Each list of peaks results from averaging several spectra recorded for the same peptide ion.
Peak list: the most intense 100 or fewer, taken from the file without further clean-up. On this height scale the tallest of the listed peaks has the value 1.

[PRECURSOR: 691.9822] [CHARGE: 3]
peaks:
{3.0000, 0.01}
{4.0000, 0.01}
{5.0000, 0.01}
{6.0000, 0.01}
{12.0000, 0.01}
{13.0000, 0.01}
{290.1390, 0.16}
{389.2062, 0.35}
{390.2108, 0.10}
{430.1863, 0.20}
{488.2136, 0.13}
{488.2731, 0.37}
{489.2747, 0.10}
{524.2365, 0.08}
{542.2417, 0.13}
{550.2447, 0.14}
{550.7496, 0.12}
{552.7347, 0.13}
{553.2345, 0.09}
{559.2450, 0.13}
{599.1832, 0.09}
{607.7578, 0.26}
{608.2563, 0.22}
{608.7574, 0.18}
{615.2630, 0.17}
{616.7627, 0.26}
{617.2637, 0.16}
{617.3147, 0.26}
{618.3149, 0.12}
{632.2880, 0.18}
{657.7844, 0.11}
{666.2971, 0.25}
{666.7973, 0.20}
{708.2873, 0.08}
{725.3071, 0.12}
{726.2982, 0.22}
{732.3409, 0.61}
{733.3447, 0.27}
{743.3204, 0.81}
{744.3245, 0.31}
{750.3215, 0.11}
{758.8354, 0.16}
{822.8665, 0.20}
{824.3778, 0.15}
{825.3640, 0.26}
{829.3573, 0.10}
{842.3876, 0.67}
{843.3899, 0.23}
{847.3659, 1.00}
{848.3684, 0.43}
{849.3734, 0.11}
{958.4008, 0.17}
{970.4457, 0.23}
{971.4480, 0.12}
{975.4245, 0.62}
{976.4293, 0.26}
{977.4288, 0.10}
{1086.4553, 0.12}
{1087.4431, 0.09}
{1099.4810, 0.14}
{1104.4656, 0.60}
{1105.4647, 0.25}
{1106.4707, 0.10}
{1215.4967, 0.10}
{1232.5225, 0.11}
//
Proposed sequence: ATEQQGQVQEQDDEVVDR [almost certain, 99%]
PTMs: none
Formula: C82H132N26O37
Calculated mass: 2072.9247 Da
Matched intensity: 93%
Cleavages seen: 13 of 17
Order not fixed by the main ion series: A1-Q4, D17-R18
Ions assigned:
mz,ion
290.1390,y2
389.2062,y3
488.2731,y4
617.3147,y5
732.3409,y6
847.3659,y7
975.4245,y8
488.2136,y8^2
1104.4656,y9
552.7347,y9^2
1232.5225,y10
616.7627,y10^2
666.2971,y11^2
758.8354,y13^2
822.8665,y14^2
430.1863,b4
615.2630,b6
743.3204,b7
842.3876,b8
970.4457,b9
1099.4810,b10
829.3573,y7-H2O
958.4008,y8-NH3
1086.4553,y9-H2O
1087.4431,y9-NH3
1215.4967,y10-NH3
607.7578,y10-H2O^2
657.7844,y11-NH3^2
750.3215,y13-NH3^2
725.3071,b7-H2O
726.2982,b7-NH3
824.3778,b8-H2O
825.3640,b8-NH3
390.2108,y3 13C
489.2747,y4 13C
553.2345,y9^2 13C
608.2563,y10-H2O^2 13C
608.7574,y10-H2O^2 13C2
617.2637,y10^2 13C
618.3149,y5 13C
666.7973,y11^2 13C
733.3447,y6 13C
744.3245,b7 13C
843.3899,b8 13C
848.3684,y7 13C
849.3734,y7 13C2
971.4480,b9 13C
976.4293,y8 13C
977.4288,y8 13C2
1105.4647,y9 13C
1106.4707,y9 13C2

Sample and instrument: Sample: Zea mays. Which fragmentation method? CID.